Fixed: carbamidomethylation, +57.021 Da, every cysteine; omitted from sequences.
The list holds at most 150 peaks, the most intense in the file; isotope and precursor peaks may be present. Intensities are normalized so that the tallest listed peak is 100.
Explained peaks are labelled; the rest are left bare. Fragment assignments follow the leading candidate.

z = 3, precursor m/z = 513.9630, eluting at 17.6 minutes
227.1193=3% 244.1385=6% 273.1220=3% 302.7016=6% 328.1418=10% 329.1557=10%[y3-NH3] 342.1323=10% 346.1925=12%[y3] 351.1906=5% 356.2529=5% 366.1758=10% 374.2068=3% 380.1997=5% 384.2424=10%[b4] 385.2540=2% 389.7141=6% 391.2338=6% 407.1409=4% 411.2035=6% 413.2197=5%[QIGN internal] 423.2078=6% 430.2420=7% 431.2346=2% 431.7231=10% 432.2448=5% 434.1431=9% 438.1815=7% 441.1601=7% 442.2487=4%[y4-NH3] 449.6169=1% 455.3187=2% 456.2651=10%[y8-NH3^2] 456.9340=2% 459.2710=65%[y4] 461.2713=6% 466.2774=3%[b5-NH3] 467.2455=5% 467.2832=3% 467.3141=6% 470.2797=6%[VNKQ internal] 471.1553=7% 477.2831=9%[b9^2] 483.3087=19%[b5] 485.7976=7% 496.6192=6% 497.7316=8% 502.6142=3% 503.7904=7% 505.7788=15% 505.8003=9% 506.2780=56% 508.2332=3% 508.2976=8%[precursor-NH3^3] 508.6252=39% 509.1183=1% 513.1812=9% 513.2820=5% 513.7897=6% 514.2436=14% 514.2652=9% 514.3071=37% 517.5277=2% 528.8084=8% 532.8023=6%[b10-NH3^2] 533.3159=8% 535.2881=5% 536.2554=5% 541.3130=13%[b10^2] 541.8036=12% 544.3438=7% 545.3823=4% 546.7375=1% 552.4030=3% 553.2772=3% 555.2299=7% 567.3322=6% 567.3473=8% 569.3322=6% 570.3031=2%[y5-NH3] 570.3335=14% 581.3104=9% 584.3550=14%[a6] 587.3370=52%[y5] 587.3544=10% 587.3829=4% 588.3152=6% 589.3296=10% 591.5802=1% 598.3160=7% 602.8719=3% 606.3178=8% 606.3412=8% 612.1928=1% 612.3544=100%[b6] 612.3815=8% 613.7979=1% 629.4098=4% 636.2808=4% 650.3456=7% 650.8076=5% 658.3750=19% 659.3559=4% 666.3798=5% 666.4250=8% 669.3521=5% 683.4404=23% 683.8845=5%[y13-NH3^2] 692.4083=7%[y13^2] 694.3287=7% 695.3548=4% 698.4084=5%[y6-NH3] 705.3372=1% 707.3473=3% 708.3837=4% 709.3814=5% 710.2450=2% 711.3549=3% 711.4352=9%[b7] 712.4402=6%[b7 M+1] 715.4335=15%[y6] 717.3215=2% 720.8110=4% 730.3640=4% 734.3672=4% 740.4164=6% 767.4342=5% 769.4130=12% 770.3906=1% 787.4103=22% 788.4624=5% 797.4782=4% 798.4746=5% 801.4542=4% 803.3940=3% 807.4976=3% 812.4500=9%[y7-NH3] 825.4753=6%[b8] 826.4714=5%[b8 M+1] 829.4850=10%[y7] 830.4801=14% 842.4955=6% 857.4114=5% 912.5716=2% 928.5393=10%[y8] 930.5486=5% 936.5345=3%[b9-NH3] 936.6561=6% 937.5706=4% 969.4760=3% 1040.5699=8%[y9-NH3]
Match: RAVGVEVNKQIGNR
Confidence: 0.90
Monoisotopic mass: 1538.8641 Da | Bond coverage: 9 of 13

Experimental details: Material from Arabidopsis thaliana was analysed. Sample details: material: seedlings; time: 10 days; extract: anti-GFP immunoprecipitation. The protease used was trypsin. The spectra come from timsTOF Pro, and fragmentation was by CID.